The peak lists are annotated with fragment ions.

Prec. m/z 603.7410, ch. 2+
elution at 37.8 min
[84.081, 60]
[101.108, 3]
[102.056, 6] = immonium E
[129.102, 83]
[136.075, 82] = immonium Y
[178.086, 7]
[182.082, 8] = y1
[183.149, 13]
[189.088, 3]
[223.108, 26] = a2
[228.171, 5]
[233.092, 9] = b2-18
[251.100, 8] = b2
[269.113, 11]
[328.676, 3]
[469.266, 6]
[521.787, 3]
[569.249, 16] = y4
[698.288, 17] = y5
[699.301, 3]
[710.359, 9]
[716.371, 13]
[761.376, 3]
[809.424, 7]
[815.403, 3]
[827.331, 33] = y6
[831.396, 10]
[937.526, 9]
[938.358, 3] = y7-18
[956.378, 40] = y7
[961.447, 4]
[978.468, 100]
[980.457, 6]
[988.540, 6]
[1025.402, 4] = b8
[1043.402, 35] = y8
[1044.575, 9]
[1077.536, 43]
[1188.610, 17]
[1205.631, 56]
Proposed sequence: YSEEECRQY
Assignment confidence: 99%
PTMs: none
Mass error: +1.3 ppm
Share of listed intensity explained: 37%
Bonds covered: 6 of 8
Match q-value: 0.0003
From protein: Guanine nucleotide-binding protein G(i) subunit alpha-2 (GNAI2, P04899)
Taxon: Homo sapiens
Observed mass: 1205.467 Da
Order taken from the database: C6-Q8
Likely co-fragmented peptide: KVFDRYKSY (2+), giving b2 228.171, y2 269.113, y5 716.371, b6 809.424, y6 831.396, b7 937.526, y7 978.468, y8 1077.536

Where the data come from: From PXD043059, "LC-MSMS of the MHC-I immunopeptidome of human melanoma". Sample organism: Homo sapiens. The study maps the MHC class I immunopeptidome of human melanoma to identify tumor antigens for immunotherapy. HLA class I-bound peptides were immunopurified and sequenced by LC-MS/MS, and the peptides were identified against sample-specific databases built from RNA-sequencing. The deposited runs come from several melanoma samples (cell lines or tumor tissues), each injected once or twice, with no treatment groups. Sample conditions: extract: MHC class I immunoprecipitated peptides. Protease: none. Acquisition was done on orbitrap.